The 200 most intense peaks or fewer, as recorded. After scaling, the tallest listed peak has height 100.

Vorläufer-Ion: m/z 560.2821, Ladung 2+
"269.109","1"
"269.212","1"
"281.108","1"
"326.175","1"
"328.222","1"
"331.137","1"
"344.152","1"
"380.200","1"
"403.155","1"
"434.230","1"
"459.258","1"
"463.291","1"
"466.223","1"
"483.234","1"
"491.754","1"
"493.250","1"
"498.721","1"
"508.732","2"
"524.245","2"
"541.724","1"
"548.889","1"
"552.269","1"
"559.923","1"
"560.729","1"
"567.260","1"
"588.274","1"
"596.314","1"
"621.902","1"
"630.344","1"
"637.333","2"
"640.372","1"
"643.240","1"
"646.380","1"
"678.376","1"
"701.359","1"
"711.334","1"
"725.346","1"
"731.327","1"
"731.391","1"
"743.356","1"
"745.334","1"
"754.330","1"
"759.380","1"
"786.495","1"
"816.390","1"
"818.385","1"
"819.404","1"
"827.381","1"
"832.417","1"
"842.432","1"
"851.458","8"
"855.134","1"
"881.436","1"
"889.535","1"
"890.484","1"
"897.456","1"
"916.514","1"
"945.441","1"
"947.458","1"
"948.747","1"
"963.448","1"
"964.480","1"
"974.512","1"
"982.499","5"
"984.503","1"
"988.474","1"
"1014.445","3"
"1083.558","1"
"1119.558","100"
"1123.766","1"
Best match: HMK(+86.04)IYADR
Conf.: about even
Alternatives: none close
Peak assignments: b2 at 269.11 | y3-NH3 at 344.15 | b5++ at 380.20 | b3 at 483.23 | y7++ at 491.75 | y4 at 524.25 | b4 at 596.31 | y5 at 637.33 | a5 at 731.39 | b5 at 759.38 | y6 at 851.46 | b7 at 945.44 | y7-H2O at 964.48 | y7 at 982.50 | precursor at 1119.56

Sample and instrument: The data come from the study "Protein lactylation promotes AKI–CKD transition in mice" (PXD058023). Sample origin: Mus musculus. Recorded for this sample: material: kidney. The proteins had been digested by trypsin. Acquisition was done on timsTOF Pro. The peak lists were processed by MaxQuant, which moves fragments of known charge to their 1+ m/z.